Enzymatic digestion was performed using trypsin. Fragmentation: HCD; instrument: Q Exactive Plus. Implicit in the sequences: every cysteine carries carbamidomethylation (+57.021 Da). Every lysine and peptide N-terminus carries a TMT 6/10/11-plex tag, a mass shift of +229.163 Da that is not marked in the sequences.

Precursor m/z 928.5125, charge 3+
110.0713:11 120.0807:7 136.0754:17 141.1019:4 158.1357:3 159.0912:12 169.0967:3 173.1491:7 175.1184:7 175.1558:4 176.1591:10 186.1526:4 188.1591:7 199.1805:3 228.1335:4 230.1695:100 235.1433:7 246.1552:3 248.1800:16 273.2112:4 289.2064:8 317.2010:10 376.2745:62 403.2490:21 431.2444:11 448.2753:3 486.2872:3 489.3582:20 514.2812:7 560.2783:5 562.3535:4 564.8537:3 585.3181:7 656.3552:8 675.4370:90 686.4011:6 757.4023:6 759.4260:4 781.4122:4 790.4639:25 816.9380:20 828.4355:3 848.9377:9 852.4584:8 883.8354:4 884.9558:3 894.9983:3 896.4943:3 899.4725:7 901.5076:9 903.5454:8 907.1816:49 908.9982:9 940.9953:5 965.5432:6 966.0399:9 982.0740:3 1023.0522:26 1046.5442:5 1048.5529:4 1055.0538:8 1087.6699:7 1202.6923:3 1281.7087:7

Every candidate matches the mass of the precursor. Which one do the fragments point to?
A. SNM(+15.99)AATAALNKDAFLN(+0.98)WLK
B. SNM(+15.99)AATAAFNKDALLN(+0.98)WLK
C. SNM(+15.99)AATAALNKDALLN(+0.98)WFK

The answer is B, SNM(+15.99)AATAAFNKDALLN(+0.98)WLK. b and y ions that find a matching peak: 10 for A, 13 for B and 4 for C.

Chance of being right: 99%
Assignments: 120.0807 is imm F; 159.0912 is imm W; 230.1695 is tag ion; 289.2064 is a1; 317.2010 is b1; 376.2745 is y1; 403.2490 is a2; 431.2444 is b2; 489.3582 is y2; 514.2812 is b3-CH4SO; 585.3181 is b4-CH4SO; 656.3552 is b5-CH4SO; 675.4370 is y3; 757.4023 is b6-CH4SO; 790.4639 is y4; 828.4355 is b7-CH4SO; 848.9377 is b12++; 899.4725 is b8-CH4SO; 903.5454 is y5; 907.1816 is p-CH4SO+++; 940.9953 is b14++; 982.0740 is y13++; 1046.5442 is b16-NH3++; 1055.0538 is b16++; 1087.6699 is y7; 1202.6923 is y8